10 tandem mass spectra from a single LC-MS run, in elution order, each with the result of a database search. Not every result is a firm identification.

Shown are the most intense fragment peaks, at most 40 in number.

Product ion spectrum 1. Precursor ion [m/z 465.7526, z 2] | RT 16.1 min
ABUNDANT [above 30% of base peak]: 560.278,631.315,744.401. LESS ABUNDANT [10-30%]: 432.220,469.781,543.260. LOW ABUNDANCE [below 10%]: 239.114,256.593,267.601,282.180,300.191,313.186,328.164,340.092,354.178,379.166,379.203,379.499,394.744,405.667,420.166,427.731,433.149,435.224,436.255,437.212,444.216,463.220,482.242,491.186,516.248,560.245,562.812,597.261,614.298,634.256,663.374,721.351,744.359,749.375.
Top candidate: SVLAQQER
P(correct): 0.99
Competing matches: none
PTMs: none | Molecular formula: C38H67N13O14 | Bond coverage: 4 of 7 | Precursor neutral mass: 929.491 Da
Peak annotations:
* 282.180 = b3-H2O
* 300.191 = b3
* 313.186 = LAQ internal
* 328.164 = AQQ internal
* 432.220 = y3
* 560.278 = y4
* 631.315 = y5
* 744.401 = y6

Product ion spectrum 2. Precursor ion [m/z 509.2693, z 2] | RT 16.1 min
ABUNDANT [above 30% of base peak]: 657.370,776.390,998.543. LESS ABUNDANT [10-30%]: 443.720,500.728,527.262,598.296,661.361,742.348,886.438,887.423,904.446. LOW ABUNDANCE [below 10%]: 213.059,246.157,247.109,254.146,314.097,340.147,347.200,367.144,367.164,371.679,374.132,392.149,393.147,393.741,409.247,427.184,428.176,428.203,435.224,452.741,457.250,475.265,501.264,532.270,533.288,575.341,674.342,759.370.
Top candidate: LQDSVQTAR
P(correct): 0.99
Competing matches: none
PTMs: none | Molecular formula: C41H72N14O16 | Bond coverage: 6 of 8 | Precursor neutral mass: 1016.524 Da
Peak annotations:
* 246.157 = y2
* 340.147 = b3-NH3
* 347.200 = y3
* 427.184 = b4-NH3
* 443.720 = y8-H2O++
* 457.250 = y4-H2O
* 475.265 = y4
* 661.361 = y6
* 759.370 = y7-NH3
* 776.390 = y7
* 886.438 = y8-H2O
* 887.423 = y8-NH3
* 904.446 = y8

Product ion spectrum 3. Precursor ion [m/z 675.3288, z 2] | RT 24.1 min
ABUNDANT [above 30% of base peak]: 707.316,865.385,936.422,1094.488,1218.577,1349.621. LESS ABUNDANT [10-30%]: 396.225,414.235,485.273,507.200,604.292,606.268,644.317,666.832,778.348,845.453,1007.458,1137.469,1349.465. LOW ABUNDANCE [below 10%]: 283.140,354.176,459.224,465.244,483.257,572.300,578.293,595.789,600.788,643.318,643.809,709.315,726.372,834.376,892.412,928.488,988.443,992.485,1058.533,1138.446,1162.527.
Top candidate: AALSAASATVC[Carbamidomethyl]DGR
P(correct): 0.99
Competing matches: none
PTMs: carbamidomethylation on C11 | Molecular formula: C53H92N18O21S | Bond coverage: 9 of 13 | Precursor neutral mass: 1348.643 Da
Peak annotations:
* 396.225 = b5-H2O
* 414.235 = b5
* 485.273 = b6
* 507.200 = y4
* 572.300 = b7
* 604.292 = y12++
* 606.268 = y5
* 707.316 = y6
* 726.372 = b9-H2O
* 778.348 = y7
* 865.385 = y8
* 936.422 = y9
* 1007.458 = y10
* 1094.488 = y11

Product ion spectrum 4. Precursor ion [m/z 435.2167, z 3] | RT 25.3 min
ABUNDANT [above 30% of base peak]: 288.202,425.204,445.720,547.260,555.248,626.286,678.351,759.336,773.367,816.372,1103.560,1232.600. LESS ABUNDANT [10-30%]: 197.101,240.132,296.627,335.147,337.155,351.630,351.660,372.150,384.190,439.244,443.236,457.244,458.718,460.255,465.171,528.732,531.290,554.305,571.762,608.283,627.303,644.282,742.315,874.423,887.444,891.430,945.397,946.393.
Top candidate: AEGRPDFAGDLR
P(correct): 0.99
Competing matches: none
PTMs: none | Molecular formula: C55H86N18O19 | Bond coverage: 7 of 11 | Precursor neutral mass: 1302.628 Da
Peak annotations:
* 288.202 = y2
* 445.720 = y8++
* 460.255 = y4
* 531.290 = y5
* 608.283 = b6-H2O
* 626.286 = b6
* 678.351 = y6
* 773.367 = b7
* 1103.560 = y10
* 1232.600 = y11

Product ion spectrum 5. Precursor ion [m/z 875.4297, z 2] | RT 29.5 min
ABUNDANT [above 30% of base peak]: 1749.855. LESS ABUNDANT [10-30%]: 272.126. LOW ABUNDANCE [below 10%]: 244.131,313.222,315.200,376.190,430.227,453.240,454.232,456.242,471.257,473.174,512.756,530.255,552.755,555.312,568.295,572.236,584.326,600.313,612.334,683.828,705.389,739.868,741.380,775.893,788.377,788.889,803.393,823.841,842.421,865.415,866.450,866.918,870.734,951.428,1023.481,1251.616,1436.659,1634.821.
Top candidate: DGVLNIDHGYVHDPAK
P(correct): 0.90
Competing matches: none
PTMs: none | Molecular formula: C77H116N22O25 | Bond coverage: 7 of 15 | Precursor neutral mass: 1748.845 Da
Peak annotations:
* 244.131 = a3
* 272.126 = b3
* 315.200 = y3
* 430.227 = y4
* 456.242 = LNID internal
* 473.174 = DHGY internal
* 612.334 = b6
* 739.868 = y13++
* 866.918 = precursor-NH3++
* 1023.481 = y9
* 1251.616 = y11
* 1634.821 = y15
* 1749.855 = precursor

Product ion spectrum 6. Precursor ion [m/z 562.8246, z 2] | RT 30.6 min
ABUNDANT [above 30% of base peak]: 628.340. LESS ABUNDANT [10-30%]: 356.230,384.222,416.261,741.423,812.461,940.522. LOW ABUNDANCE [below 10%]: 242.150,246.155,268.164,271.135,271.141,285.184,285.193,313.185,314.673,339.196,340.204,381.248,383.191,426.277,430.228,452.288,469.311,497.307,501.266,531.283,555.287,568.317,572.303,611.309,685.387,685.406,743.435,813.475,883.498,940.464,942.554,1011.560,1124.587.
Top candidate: LAGAAIPDAVAR
P(correct): 0.99
Competing matches: none
PTMs: none | Molecular formula: C49H85N15O15 | Bond coverage: 9 of 11 | Precursor neutral mass: 1123.635 Da
Peak annotations:
* 242.150 = b3
* 246.155 = y2
* 271.141 = AGAA internal
* 285.193 = a4
* 313.185 = b4
* 314.673 = y6++
* 356.230 = a5
* 383.191 = PDAV internal
* 384.222 = b5
* 416.261 = y4
* 469.311 = a6
* 497.307 = b6
* 531.283 = y5
* 611.309 = y6-NH3
* 628.340 = y6
* 741.423 = y7
* 812.461 = y8
* 883.498 = y9
* 940.522 = y10
* 1011.560 = y11

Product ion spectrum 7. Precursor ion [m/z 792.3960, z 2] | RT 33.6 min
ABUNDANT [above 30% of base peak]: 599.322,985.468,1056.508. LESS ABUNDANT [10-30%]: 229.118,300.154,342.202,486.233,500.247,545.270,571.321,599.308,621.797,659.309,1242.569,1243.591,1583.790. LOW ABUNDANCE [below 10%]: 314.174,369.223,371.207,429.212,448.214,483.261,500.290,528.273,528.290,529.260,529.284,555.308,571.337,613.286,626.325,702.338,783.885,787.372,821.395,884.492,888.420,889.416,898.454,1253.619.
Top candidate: VEIWAPTQNPESGR
P(correct): 0.99
Competing matches: none
PTMs: none | Molecular formula: C69H106N20O23 | Bond coverage: 9 of 13 | Precursor neutral mass: 1582.777 Da
Peak annotations:
* 229.118 = b2
* 342.202 = b3
* 371.207 = IWA internal
* 429.212 = EIW internal
* 448.214 = y4
* 500.247 = EIWA internal
* 500.290 = a4
* 528.290 = b4
* 545.270 = y5
* 571.321 = a5
* 599.322 = b5
* 613.286 = y11-NH3++
* 621.797 = y11++
* 659.309 = y6
* 783.885 = precursor-NH3++
* 787.372 = y7
* 888.420 = y8
* 889.416 = y8 isotope
* 985.468 = y9
* 1056.508 = y10
* 1242.569 = y11
* 1583.790 = precursor

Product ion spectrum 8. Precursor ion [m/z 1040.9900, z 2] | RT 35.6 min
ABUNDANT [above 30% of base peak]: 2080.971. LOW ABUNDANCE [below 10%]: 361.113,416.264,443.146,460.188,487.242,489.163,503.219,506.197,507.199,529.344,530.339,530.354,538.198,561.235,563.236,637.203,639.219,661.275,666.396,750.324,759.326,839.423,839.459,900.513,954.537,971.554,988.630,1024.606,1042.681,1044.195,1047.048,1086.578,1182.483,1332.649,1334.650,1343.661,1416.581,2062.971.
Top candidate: ASMDTMINMDAPHHLQLR
P(correct): 0.90
Competing matches: none
PTMs: none | Molecular formula: C86H141N27O27S3 | Bond coverage: 8 of 17 | Precursor neutral mass: 2079.965 Da
Peak annotations:
* 416.264 = y3
* 506.197 = b5
* 529.344 = y4
* 666.396 = y5
* 750.324 = b7
* 900.513 = y7
* 954.537 = y8-NH3
* 971.554 = y8
* 1086.578 = y9
* 2080.971 = precursor

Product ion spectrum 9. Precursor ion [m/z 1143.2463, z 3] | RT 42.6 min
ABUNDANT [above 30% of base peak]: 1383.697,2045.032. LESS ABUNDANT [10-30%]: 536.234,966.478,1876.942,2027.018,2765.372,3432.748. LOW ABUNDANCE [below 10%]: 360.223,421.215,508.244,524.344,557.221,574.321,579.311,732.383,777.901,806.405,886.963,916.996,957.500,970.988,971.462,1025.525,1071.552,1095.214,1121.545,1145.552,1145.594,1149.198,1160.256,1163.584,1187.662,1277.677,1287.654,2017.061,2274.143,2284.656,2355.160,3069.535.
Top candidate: SADYVKPSLILMGNEQQGLPPELAAAC[Carbamidomethyl]DVNVK
P(correct): 0.60
Competing matches: none
Precursor neutral mass: 3426.717 Da
Peak annotations:
* 360.223 = y3
* 524.344 = PSLIL internal
* 536.234 = b5
* 574.321 = y5
* 579.311 = PPELAA internal
* 966.478 = b18++
* 1071.552 = b20++
* 1187.662 = b11
* 1383.697 = y13
* 2027.018 = b19-H2O
* 2045.032 = b19

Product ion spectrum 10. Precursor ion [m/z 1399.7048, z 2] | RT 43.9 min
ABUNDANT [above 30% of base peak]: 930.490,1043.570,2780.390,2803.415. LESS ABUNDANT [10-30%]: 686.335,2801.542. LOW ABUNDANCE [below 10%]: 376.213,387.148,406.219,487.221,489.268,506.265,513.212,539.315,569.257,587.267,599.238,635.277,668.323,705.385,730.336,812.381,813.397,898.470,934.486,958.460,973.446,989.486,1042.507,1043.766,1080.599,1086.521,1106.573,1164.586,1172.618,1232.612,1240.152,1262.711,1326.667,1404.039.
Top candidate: GVTVDDVESALNAQNLELPAGSLESAAK
P(correct): 0.90
Competing matches: none
PTMs: none | Molecular formula: C118H196N32O46 | Bond coverage: 9 of 27 | Precursor neutral mass: 2797.395 Da
Peak annotations:
* 376.213 = y4
* 569.257 = b6-H2O
* 587.267 = b6
* 668.323 = b7-H2O
* 686.335 = b7
* 705.385 = y7
* 930.490 = y10
* 973.446 = b10
* 1043.570 = y11
* 1086.521 = b11
* 1106.573 = y22++
* 1172.618 = y12

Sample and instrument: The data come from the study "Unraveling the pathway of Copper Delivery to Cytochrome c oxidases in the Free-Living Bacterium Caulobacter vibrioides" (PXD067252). The biological source of the sample is Caulobacter vibrioides NA1000. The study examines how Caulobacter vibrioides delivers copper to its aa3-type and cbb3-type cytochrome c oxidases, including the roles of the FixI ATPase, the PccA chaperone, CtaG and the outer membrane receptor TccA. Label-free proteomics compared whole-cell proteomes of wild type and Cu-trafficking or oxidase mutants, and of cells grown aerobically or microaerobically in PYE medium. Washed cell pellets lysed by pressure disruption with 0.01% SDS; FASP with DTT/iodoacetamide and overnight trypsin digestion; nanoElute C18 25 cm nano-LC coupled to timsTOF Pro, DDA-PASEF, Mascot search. Experimental condition: strain: NA1000; material: whole cells. The digest was prepared with trypsin. Data acquired on timsTOF Pro.